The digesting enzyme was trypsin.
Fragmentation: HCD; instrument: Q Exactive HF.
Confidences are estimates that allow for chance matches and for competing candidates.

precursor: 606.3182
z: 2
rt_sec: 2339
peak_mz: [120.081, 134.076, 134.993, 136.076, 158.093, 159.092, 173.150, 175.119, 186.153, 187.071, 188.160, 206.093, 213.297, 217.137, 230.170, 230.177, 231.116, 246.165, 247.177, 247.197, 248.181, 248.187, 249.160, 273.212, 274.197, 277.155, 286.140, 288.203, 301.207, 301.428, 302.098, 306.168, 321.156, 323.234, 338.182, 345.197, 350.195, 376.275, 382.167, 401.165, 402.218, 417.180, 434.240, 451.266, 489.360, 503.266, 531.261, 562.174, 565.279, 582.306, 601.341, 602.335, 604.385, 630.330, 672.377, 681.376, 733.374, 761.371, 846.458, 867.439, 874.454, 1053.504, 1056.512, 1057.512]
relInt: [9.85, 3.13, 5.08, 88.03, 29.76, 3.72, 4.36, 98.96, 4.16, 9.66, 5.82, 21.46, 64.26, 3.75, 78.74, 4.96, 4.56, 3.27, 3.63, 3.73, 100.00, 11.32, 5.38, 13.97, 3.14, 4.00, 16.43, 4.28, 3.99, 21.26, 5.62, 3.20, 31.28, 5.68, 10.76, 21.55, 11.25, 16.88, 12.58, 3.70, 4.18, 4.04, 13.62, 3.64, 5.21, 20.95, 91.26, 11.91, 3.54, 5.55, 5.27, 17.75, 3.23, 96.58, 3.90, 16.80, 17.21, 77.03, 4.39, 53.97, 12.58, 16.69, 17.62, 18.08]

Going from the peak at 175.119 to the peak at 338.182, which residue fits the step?
The residue mass of tyrosine (Y) is 163.063, which matches the gap of 163.063.

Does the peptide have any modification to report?
Yes. Mods: a TMT 6/10/11-plex tag on the N-terminus.

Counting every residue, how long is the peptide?
8 residues.

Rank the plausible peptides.
[+229.1629]-DGEVMLYR (very high)

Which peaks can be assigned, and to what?
136.076  imm. Y
158.093  y1-NH3
175.119  y1
187.071  internal-GE
230.170  whole tag
231.116  internal-VM
249.160  internal-LY-CO
277.155  internal-LY
286.140  internal-GEV
321.156  y2-NH3
338.182  y2
345.197  b1
402.218  b2
417.180  internal-GEVM
434.240  y3-NH3
451.266  y3
503.266  a3
531.261  b3
565.279  y4-NH3
582.306  y4
602.335  a4
630.330  b4
681.376  y5
733.374  a5
761.371  b5
846.458  a6
867.439  y7
874.454  b6

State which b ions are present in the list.
b1, b2, b3, b4, b5 and b6.

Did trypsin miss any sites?
None.

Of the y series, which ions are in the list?
y1, y2, y3, y4, y5 and y7.